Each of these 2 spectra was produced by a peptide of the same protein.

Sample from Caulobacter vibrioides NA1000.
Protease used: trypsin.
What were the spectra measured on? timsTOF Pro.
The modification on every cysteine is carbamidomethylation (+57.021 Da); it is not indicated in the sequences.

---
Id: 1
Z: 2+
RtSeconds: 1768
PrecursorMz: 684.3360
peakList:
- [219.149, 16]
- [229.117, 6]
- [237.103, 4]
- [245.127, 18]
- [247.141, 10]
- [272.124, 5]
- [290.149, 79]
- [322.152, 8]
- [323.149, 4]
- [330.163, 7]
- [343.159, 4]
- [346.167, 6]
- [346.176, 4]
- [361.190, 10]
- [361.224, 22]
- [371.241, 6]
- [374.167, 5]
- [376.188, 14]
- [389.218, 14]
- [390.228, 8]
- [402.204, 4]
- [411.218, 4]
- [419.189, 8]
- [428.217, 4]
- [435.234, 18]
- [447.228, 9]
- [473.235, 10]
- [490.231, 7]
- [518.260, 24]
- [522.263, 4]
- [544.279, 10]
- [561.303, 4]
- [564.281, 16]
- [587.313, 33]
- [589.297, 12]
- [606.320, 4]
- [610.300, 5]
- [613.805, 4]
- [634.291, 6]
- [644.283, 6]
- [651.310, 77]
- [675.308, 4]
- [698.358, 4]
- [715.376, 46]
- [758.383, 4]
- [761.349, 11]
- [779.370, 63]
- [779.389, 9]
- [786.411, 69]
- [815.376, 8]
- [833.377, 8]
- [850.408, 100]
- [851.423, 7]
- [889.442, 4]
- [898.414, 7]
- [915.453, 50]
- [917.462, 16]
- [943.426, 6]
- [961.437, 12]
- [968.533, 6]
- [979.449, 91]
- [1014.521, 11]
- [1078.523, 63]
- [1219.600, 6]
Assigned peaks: 219.15: int FV-CO, 229.12: int VE, 247.14: int FV, 290.15: b3, 322.15: y2, 330.16: int SEL, 361.22: a4, 371.24: y3-CH4SO, 376.19: int FVE, 389.22: b4, 428.22: int VEAQ, 435.23: y3, 490.23: y8++, 518.26: b5, 561.30: a6, 564.28: y4, 587.31: y5-CH4SO, 589.30: b6, 634.29: y5-NH3, 651.31: y5, 715.38: y6-CH4SO, 761.35: y6-H2O, 779.37: y6, 786.41: y7-CH4SO, 833.38: y7-NH3, 850.41: y7, 915.45: y8-CH4SO, 961.44: y8-H2O, 979.45: y8, 1014.52: y9-CH4SO, 1078.52: y9
Best candidate: AAFVEAQSELM[+15.9949]R
Probability: 0.99

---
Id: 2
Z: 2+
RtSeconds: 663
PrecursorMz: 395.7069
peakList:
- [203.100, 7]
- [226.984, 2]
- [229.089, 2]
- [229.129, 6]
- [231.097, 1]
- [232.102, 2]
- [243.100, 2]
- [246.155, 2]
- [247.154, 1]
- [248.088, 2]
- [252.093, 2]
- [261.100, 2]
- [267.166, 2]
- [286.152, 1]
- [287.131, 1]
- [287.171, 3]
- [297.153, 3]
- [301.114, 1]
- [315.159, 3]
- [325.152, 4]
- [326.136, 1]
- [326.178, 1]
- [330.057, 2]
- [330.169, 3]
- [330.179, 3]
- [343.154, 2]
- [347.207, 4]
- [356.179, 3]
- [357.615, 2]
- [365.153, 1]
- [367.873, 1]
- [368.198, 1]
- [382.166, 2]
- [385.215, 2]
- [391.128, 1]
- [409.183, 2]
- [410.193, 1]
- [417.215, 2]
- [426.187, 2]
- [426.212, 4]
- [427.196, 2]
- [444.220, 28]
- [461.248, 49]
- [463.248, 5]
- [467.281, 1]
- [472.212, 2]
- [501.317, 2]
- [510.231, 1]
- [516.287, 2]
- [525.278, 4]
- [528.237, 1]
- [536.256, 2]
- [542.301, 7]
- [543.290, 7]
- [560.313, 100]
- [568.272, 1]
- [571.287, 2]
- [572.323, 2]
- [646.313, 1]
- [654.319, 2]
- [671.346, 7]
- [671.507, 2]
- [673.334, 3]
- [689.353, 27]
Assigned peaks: 203.10: a2, 229.13: y2-NH3, 231.10: b2, 246.16: y2, 330.17: b3, 330.18: y3-NH3, 347.21: y3, 444.22: y4-NH3, 461.25: y4, 528.24: b5-NH3, 542.30: y5-H2O, 543.29: y5-NH3, 560.31: y5, 671.35: y6-H2O, 689.35: y6
Best candidate: TEVNTAR
Probability: 0.99

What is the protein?
Small ribosomal subunit protein bS20 (rpsT, B8GWW4).

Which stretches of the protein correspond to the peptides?
TEVNTAR (18-24), AAFVEAQSELMR (49-60).

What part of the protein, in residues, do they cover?
19 of 91 amino acid residues (21%).